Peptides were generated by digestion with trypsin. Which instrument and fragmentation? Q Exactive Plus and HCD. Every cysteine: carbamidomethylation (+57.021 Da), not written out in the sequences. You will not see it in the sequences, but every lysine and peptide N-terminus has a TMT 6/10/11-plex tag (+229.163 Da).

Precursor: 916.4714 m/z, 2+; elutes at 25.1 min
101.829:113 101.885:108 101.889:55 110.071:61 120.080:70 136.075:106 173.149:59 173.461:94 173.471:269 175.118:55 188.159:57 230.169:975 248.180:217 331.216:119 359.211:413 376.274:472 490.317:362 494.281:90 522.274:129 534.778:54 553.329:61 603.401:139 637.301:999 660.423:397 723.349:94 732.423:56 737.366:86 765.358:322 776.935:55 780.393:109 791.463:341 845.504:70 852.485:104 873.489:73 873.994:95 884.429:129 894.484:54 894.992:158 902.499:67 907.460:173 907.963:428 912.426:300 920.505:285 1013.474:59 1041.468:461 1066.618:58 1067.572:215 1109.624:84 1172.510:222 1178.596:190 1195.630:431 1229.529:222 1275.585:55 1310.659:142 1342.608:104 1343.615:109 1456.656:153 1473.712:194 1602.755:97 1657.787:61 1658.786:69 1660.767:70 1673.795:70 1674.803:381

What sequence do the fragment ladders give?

Neutral precursor mass: 1830.928 Da, from m/z 916.4714 at charge 2+.

y-ion series, C-terminus onward, starting at 19.018 (water plus a proton):
y1 376.274: +357.256 = K(+229.16)
y2 490.317: +114.043 = N
y3 603.401: +113.084 = L/I
y4 660.423: +57.022 = G
y5 791.463: +131.040 = M
y6 920.505: +129.042 = E
y7 1067.572: +147.067 = F
y8 1195.630: +128.058 = Q
y9 1310.659: +115.029 = D
y10 1473.712: +163.053 = Y
Interval from the last y ion to the full peptide (MH+): 358.22 = E with the terminal +229.16

The b ions, taken from the N-terminus, build up from a proton (1.007):
b1 359.211: +358.204 = E with the terminal +229.16
b2 522.274: +163.063 = Y
b3 637.301: +115.027 = D
b4 765.358: +128.057 = Q
b5 912.426: +147.068 = F
b6 1041.468: +129.042 = E
b7 1172.510: +131.042 = M
b8 1229.529: +57.019 = G
b9 1342.608: +113.079 = L/I
b10 1456.656: +114.048 = N
Gap between the last b ion and the whole peptide (MH+, less water): 357.27 = K(+229.16)

Answer: the peptide is EYDQFEMGLNK, with calculated mass 1830.923 Da. Caveat: nothing in these steps tells L from I.

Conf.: fairly high
Peak identities: 120.080 (imm. F), 136.075 (imm. Y), 230.169 (cleaved tag), 331.216 (a1), 359.211 (b1), 376.274 (y1), 490.317 (y2), 494.281 (a2), 522.274 (b2), 603.401 (y3), 637.301 (b3), 660.423 (y4), 737.366 (y10++), 765.358 (b4), 791.463 (y5), 884.429 (a5), 902.499 (y6-H2O), 907.460 (precursor-H2O++), 912.426 (b5), 920.505 (y6), 1013.474 (a6), 1041.468 (b6), 1067.572 (y7), 1172.510 (b7), 1178.596 (y8-NH3), 1195.630 (y8), 1229.529 (b8), 1310.659 (y9), 1342.608 (b9), 1343.615 (b9 M+1), 1456.656 (b10), 1473.712 (y10)